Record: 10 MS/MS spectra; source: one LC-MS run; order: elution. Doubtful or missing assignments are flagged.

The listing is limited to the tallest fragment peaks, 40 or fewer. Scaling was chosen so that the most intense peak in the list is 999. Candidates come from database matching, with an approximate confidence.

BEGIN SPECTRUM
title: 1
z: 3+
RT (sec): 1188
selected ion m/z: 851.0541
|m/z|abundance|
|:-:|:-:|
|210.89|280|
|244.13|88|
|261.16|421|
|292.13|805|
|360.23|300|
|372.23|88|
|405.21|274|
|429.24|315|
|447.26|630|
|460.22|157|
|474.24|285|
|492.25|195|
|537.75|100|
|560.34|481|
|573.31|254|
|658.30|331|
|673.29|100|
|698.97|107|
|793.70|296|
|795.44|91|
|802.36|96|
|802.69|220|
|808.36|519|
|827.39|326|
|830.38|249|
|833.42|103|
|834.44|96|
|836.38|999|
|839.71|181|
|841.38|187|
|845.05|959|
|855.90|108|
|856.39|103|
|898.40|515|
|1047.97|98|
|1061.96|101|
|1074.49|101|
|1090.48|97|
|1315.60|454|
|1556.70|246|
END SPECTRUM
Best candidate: none found

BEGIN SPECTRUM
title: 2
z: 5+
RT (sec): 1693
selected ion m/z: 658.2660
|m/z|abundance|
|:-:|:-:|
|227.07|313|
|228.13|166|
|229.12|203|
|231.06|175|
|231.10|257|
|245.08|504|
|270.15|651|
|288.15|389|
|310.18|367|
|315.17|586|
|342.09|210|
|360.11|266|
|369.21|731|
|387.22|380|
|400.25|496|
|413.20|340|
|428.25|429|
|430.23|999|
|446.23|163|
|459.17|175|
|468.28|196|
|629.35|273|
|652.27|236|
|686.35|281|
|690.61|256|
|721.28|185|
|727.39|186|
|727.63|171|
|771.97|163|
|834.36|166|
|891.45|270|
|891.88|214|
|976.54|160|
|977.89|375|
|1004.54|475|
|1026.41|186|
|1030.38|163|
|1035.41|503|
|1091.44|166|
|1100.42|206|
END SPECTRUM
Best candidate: SVTVVEDDEDEDGDDLLHHHHGSHC[Carbamidomethyl]SSSGD
Reliability: very likely, 90%
Could also be: none in contention
Residues whose order the peaks leave open: S1-T3, V5-E9, D10-E11, G13-D14, H21-D30
Ion assignments:
369.21 → b4-H2O
270.15 → b3-H2O
1035.41 → y19^2+
288.15 → b3
387.22 → b4
977.89 → y18^2+
360.11 → int(EDD)
690.61 → y19^3+
652.27 → y18^3+
891.88 → y16^2+
342.09 → int(EDD-H2O)
468.28 → b5-H2O
1026.41 → y19-H2O^2+
721.28 → y13^2+
459.17 → int(VEDD)
834.36 → y15^2+
771.97 → y21^3+
1030.38 → y10

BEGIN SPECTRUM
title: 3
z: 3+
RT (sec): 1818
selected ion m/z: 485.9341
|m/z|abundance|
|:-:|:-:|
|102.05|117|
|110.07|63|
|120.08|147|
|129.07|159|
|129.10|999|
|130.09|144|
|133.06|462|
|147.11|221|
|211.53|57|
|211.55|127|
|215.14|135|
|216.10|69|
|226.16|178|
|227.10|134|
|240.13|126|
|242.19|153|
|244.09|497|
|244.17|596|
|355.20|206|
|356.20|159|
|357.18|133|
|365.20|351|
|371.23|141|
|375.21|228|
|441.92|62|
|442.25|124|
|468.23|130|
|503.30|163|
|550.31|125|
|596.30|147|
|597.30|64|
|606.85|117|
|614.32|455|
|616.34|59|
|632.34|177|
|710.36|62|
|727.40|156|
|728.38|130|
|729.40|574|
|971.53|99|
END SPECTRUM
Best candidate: N[Deamidated]QLKELPEKMPK
Reliability: very likely, 90%
Could also be: NQ[Deamidated]LKELPEKMPK (long shot, 10%)
The fragments leave the site open.
Residues whose order the peaks leave open: N1-Q2
Ion assignments (first sequence):
129.10 → y1-H2O
244.17 → y2
729.40 → y6
244.09 → b2
614.32 → b5
365.20 → y6^2+
375.21 → y3
147.11 → y1
355.20 → b6-H2O^2+
226.16 → y2-H2O
632.34 → y5
503.30 → y4
356.20 → y6-H2O^2+
727.40 → b6
242.19 → int(LK)
596.30 → b5-H2O
130.09 → y1-NH3
371.23 → int(LKE)
227.10 → int(PE)
357.18 → b3
550.31 → y9^2+
102.05 → imm. E
606.85 → y10^2+
971.53 → y8
216.10 → a2
597.30 → b5-NH3

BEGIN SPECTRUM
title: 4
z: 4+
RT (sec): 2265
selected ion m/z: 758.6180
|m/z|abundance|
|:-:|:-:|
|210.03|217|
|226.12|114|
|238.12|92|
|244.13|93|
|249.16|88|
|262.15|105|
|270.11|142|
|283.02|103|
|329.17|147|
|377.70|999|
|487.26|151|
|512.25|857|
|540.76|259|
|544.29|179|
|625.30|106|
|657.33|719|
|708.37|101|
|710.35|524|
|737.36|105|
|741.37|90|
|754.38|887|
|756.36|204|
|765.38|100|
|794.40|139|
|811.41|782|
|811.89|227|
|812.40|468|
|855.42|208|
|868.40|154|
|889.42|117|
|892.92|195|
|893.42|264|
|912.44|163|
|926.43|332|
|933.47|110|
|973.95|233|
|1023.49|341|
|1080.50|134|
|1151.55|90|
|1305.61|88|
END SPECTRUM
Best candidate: no reliable match

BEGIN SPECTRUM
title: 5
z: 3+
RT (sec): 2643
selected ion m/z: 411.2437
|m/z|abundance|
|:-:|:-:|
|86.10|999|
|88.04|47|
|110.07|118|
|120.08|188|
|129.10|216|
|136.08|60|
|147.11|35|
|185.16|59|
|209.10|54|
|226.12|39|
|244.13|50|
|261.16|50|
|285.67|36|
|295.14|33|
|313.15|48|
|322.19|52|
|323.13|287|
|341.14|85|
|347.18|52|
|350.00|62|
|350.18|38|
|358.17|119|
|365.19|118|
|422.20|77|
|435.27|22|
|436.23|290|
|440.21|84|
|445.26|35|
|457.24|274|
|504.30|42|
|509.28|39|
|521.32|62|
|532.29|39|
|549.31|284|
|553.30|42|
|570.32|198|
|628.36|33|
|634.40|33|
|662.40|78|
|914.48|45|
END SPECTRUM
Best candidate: NLHALILVNN[Ammonia-loss]K
Reliability: likely, 70%
Could also be: NLHALILVN[Ammonia-loss]NK (long shot, 5%)
The fragments leave the site open.
Ion assignments (first sequence):
86.10 → imm. L/I
436.23 → b4
549.31 → b5
457.24 → y4
129.10 → y1-H2O
570.32 → y5
358.17 → y3
365.19 → b3
110.07 → imm. H
341.14 → y3-NH3
440.21 → y4-NH3
662.40 → b6
521.32 → a5
209.10 → int(HA)
347.18 → b3-H2O
322.19 → int(LHA)
244.13 → y2
553.30 → y5-NH3
532.29 → b5-NH3
226.12 → y2-H2O
285.67 → y5^2+
147.11 → y1
634.40 → a6
435.27 → int(LHAL)

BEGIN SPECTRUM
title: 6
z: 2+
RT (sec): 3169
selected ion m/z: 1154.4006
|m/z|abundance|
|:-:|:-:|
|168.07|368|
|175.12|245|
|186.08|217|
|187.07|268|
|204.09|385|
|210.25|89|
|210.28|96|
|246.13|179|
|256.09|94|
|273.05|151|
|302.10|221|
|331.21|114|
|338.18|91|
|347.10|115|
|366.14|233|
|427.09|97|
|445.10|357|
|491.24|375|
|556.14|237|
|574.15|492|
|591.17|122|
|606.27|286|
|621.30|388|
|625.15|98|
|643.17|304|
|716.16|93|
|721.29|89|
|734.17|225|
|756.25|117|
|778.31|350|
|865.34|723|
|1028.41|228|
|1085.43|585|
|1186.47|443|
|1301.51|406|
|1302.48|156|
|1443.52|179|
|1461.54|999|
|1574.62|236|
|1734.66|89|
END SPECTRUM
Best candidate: C[Pyro-carbamidomethyl]EDGEC[Carbamidomethyl]IC[Carbamidomethyl]DTGYSGDDC[Carbamidomethyl]GVR
Reliability: likely, 75%
Could also be: none in contention
Ion assignments:
1461.54 → y13
865.34 → y8
1085.43 → y10
574.15 → b5
1186.47 → y11
1301.51 → y12
491.24 → y4
445.10 → b4
778.31 → y7
606.27 → y5
187.07 → int(GE)
175.12 → y1
556.14 → b5-H2O
1574.62 → y14
1028.41 → y9
734.17 → b6
302.10 → int(EDG)
1443.52 → y13-H2O
273.05 → b2
347.10 → int(GEC[Carbamidomethyl])
331.21 → y3
427.09 → b4-H2O
716.16 → b6-H2O
721.29 → y6
1734.66 → y15

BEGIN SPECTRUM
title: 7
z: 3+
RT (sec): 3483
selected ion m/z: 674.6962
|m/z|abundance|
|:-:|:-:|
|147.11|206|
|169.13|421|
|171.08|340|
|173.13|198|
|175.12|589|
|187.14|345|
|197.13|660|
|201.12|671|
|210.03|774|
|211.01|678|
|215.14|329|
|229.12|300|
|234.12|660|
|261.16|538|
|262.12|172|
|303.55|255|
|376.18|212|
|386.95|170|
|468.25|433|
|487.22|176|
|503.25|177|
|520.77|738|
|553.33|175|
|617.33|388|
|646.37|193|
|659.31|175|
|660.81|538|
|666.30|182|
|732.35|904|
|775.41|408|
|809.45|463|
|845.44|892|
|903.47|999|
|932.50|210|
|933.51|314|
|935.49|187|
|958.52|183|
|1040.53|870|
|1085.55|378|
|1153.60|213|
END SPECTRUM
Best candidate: VPKDLPPDTTLLDLQN[Deamidated]NK
Reliability: very likely, 90%
Could also be: VPKDLPPDTTLLDLQNN[Deamidated]K (long shot, 5%)
The fragments leave the site open.
Residues whose order the peaks leave open: V1-P2, K3-L5, P6-T10, L14-Q15
Ion assignments (first sequence):
732.35 → y6
845.44 → y7
197.13 → b2
261.16 → y2
169.13 → a2
617.33 → y5
376.18 → y3
147.11 → y1
958.52 → y8
487.22 → y4-NH3
553.33 → b5

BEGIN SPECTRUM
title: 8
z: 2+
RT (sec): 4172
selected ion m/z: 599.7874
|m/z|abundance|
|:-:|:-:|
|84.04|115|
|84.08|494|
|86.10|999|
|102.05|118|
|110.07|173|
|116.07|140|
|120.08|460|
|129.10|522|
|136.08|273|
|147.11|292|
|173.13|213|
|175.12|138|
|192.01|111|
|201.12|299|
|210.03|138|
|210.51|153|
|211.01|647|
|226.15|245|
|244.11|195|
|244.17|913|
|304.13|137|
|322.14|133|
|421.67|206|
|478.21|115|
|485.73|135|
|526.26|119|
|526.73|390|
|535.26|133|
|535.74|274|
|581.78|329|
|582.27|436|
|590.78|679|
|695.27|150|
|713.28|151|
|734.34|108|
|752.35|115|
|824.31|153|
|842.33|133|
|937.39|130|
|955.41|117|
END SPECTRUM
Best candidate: EVAFDLEIPK + a calcium ion in place of two protons (+37.947 Da) (site open)
Reliability: very likely, 90%
Could also be: none in contention
Ion assignments:
86.10 → imm. L/I
244.17 → y2
590.78 → precursor-H2O^2+
129.10 → y1-H2O
84.08 → imm. K-NH3
120.08 → imm. F
201.12 → a2
147.11 → y1
226.15 → y2-H2O
824.31 → b7-H2O
713.28 → b6
695.27 → b6-H2O
485.73 → y8^2+
842.33 → b7
535.26 → y9^2+
937.39 → b8-H2O
526.26 → y9-H2O^2+
102.05 → a1
955.41 → b8
84.04 → imm. E-H2O
752.35 → y6
734.34 → y6-H2O

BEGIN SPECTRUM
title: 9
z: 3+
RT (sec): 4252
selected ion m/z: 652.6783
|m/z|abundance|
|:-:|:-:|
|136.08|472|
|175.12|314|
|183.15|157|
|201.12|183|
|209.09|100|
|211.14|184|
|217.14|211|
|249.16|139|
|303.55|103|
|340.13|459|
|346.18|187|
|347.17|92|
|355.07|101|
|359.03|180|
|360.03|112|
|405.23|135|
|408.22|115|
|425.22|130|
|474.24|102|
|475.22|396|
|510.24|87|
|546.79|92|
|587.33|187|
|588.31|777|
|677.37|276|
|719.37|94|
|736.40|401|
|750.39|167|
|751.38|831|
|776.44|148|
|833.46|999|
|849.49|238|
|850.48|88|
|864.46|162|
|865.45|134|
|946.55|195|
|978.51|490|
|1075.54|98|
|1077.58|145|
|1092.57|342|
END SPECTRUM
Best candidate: IPPVNTNLENLYLQ[Deamidated]GNR
Reliability: toss-up, 50%
Could also be: IPPVNTNLENLYLQGN[Deamidated]R (toss-up, 45%)
The fragments leave the site open.
Ion assignments (first sequence):
751.38 → y6
588.31 → y5
978.51 → precursor^2+
136.08 → imm. Y
736.40 → b7
475.22 → y4
1092.57 → b10
175.12 → y1
849.49 → b8
346.18 → y3
211.14 → b2
864.46 → y7
183.15 → a2
408.22 → int(PPVN)
1075.54 → b10-NH3
719.37 → b7-NH3

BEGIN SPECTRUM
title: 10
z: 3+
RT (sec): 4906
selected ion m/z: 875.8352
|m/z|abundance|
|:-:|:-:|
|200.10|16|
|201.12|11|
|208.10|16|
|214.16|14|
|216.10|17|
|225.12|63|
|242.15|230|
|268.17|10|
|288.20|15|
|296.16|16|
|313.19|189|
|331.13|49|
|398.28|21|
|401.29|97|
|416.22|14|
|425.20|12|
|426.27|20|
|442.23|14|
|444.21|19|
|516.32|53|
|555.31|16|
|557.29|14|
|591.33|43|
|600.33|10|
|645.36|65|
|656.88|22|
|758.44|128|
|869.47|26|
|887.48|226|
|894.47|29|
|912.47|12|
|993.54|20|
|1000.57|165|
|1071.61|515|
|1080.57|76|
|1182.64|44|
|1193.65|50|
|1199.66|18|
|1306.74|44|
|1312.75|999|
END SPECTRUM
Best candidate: unassigned

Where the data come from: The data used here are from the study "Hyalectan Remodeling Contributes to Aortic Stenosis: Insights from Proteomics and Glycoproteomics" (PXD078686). The specimen is from Homo sapiens. Conditions of this sample: material: aortic valve leaflet; extract: 4 M guanidine hydrochloride extract (core matrisome), deglycosylated. Digestion of the proteins employed trypsin. Run on Q Exactive HF, fragmented with HCD.